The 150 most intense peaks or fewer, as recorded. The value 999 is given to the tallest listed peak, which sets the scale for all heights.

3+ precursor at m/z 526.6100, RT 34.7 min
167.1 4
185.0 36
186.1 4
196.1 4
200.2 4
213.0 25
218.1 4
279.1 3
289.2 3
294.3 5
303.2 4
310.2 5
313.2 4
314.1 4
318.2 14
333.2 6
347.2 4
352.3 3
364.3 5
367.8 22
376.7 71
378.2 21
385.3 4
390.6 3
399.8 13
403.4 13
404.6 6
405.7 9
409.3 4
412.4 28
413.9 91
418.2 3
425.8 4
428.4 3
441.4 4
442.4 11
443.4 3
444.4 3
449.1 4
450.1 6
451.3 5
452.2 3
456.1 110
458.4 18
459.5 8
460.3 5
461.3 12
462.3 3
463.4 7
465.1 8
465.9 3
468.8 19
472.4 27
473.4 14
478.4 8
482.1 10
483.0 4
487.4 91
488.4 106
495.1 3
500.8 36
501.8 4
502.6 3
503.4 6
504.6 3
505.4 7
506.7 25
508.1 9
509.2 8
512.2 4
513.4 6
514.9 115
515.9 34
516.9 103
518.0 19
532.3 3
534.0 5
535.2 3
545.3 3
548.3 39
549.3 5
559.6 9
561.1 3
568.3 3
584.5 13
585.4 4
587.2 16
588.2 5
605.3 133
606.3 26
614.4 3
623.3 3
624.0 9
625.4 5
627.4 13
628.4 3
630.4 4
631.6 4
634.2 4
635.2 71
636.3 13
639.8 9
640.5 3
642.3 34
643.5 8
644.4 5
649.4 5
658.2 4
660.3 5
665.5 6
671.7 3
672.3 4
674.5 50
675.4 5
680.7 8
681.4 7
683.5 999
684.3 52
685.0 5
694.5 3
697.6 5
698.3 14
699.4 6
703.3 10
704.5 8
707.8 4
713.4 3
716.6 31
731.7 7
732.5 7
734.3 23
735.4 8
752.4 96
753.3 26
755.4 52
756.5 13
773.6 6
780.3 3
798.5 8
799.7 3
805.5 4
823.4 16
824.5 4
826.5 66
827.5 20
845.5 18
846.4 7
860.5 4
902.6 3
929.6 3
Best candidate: KIAEAEIAFGSQDAK
Conf.: very strong
PTMs: none
Elemental formula: C69H112N18O24
Calculated monoisotopic mass: 1576.8097 Da
Precursor error: -1.0 ppm
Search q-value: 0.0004
Interpreted peaks:
y7-H2O^2 367.8
y7^2 376.7
b7^2 378.2
y8^2 412.4
b8^2 413.9
b9^2 487.4
b10-H2O^2 506.7
y5 548.3
y5 iso1 549.3
y6 605.3
y6 iso1 606.3
b6 642.3
b6 iso1 643.5
y7-H2O 734.3
y7-H2O iso1 735.4
y7 752.4
y7 iso1 753.3
b7 755.4
b7 iso1 756.5
b8 826.5
b8 iso1 827.5

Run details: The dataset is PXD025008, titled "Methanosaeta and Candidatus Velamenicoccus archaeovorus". Recorded for this sample: run type: fraction series; organism: Methanosaeta and Candidatus Velamenicoccus archaeovorus (enrichment culture); material: cells; medium: methanogenic medium with limonene as carbon source; fraction: gel slice 10. Digestion protease: trypsin. Instrument used: LTQ Orbitrap Velos. Fragmentation used: CID. Fragment m/z values are accurate only to about 0.5.